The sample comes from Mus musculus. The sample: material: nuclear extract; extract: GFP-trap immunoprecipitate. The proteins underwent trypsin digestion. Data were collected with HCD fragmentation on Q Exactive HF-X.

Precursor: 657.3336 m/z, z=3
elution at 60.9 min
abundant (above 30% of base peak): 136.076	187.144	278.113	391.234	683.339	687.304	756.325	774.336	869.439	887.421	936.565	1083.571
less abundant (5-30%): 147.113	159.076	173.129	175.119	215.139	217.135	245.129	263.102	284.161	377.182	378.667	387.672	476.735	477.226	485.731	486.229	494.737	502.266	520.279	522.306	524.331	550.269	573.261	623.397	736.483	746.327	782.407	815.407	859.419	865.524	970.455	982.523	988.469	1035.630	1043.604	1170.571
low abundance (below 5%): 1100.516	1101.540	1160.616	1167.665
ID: REAESNSITLSVYEPFK
Match probability: 0.99
Close rivals: none
PTMs: none | Chemical formula: C87H136N22O30 | Monoisotopic mass: 1968.9793 Da | Intensity explained: 70% | Bond coverage: 12 of 16 | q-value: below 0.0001
Assignments:
391.234 → y3
774.336 → b7
869.439 → y7
756.325 → b7-H2O
136.076 → immonium Y
1083.571 → y9
187.144 → internal-IT-CO
683.339 → y5
687.304 → b6
887.421 → b8
486.229 → b4
970.455 → b9-H2O
215.139 → internal-IT
782.407 → y6
982.523 → y8
378.667 → b7-H2O^2
147.113 → y1
494.737 → b9^2
988.469 → b9
217.135 → internal-PF-CO
387.672 → b7^2
245.129 → internal-PF
502.266 → y4-H2O
520.279 → y4
485.731 → b9-H2O^2
573.261 → b5
1170.571 → b11-H2O
Probably co-isolated: YNVAELVVHIR (2+, m/z 656.87): y1 175.119, b2 278.113, b3 377.182, y4 524.331, y5 623.397, y6 736.483, y7 865.524, y8 936.565, y9 1035.630